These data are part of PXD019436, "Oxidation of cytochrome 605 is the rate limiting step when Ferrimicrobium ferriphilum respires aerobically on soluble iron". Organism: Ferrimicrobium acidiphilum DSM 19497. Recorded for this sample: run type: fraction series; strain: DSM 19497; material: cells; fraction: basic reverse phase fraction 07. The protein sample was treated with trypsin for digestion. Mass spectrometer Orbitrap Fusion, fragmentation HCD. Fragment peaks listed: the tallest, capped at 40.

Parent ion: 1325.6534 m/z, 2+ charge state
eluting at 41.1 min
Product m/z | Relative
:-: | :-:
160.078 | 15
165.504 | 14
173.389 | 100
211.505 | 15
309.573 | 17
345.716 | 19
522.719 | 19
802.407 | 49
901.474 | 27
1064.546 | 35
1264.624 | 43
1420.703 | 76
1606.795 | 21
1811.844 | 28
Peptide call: EILVAAAGDGM[+15.9949]SVGVAEYVAQEELGR
Probability correct: 60%
Alternative assignments: nothing close
Peak identities:
802.407	y_7
901.474	y_8
1064.546	y_9
1264.624	y_11
1420.703	y_13
1606.795	y_15